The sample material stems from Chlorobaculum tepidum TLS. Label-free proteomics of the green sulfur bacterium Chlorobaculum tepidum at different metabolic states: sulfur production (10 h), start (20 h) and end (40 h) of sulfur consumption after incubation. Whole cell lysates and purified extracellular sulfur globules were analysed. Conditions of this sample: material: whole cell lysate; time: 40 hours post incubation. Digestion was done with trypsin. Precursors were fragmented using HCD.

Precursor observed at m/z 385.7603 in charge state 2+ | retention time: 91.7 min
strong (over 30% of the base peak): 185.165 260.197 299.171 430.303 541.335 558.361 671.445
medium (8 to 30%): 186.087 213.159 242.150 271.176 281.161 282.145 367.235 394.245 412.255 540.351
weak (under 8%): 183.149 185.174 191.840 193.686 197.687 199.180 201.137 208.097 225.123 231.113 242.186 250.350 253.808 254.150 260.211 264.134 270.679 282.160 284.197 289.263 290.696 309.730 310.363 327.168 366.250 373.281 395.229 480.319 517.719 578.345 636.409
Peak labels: 260.197 is y2 +IK, 373.281 is y3 +L, 430.303 is y4 +G, 558.361 is y5 +Q, 671.445 is y6 +L, 213.159 is b2 +VL, 242.186 is y2-18, 541.335 is y5-17, 185.165 is a2, 186.087 is internal QG, 242.150 is internal LQ, 284.197 is internal GLI, 299.171 is internal LQG, 412.255 is internal LQGL
Sequence: VLQGLIK
ID confidence: 99%
Other candidates: n/a
Modifications: none
Chemical formula: C36H67N9O9
Precursor error: -0.2 ppm
Backbone bonds with an ion: 5 of 6
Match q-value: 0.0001
Species: Chlorobaculum tepidum
Stretches of unproven order: I6-K7